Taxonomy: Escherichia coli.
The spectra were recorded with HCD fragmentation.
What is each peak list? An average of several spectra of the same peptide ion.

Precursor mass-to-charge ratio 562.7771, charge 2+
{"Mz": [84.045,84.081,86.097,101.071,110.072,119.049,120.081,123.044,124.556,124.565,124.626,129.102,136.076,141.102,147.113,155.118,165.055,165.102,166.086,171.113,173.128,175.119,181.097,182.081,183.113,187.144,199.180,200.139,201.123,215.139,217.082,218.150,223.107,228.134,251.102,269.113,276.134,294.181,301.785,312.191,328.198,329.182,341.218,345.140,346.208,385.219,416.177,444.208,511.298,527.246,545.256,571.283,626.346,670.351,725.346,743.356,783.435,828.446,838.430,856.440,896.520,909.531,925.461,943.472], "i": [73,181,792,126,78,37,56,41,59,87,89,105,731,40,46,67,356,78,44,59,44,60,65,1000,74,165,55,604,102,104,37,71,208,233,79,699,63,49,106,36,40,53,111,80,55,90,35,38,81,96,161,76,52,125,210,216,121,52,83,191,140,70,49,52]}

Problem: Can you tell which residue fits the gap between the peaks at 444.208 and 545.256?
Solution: Gap 101.048: threonine (T), residue mass 101.048.

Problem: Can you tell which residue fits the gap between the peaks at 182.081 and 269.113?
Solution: The gap is 87.032, which matches serine (S), residue mass 87.032.

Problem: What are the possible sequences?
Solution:
1) KGEETPTLSY (secure)

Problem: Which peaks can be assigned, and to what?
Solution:
182.081 y1
86.097 imm. L/I
136.076 imm. Y
269.113 y2
743.356 b7
725.346 b7-18
856.440 b8
84.081 imm. K-17
187.144 internal-TL-28
545.256 b5
215.139 internal-TL
201.123 internal-LS
527.246 b5-18
838.430 b8-18
251.102 y2-18
183.113 internal-LS-18
84.045 imm. E-18
828.446 a8
943.472 b9
925.461 b9-18
294.181 internal-PTL-18
173.128 internal-LS-28
444.208 b4
312.191 internal-PTL

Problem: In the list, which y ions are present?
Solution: y1 and y2.